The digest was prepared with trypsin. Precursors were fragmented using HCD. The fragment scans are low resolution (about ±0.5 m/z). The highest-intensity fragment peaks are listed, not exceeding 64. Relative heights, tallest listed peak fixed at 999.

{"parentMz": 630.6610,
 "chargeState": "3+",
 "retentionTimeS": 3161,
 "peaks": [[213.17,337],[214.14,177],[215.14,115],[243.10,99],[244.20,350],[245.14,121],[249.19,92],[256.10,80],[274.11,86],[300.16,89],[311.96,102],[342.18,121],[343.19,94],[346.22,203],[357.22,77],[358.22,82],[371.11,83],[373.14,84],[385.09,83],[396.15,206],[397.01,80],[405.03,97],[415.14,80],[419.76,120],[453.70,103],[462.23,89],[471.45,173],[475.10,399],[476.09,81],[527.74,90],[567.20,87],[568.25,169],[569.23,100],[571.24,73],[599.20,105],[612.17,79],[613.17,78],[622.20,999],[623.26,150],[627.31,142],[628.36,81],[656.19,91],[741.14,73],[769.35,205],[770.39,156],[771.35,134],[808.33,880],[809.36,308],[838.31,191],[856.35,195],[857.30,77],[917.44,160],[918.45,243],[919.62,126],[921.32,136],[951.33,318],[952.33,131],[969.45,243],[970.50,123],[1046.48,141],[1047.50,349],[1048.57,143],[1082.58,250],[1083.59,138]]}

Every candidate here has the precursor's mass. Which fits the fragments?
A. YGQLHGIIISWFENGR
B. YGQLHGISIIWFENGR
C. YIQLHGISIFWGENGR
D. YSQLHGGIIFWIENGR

Select B (YGQLHGISIIWFENGR). Matched b and y ions: 14 for A, 17 for B, 3 for C and 6 for D.

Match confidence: 99%
Peak annotations: y5 = 622.20; y6 = 808.33; y4 = 475.10; y6 M+1 = 809.36; b10 = 1082.58; b9 = 969.45; b7 = 769.35; y3 = 346.22; b8 = 856.35; y5 M+1 = 623.26; b10 M+1 = 1083.59; y7 = 921.32; b9 M+1 = 970.50; b8-H2O++ = 419.76; b5 = 599.20; b6 = 656.19; b5++ = 300.16; b4 = 462.23; y4 M+1 = 476.09; b8 M+1 = 857.30; a5 = 571.24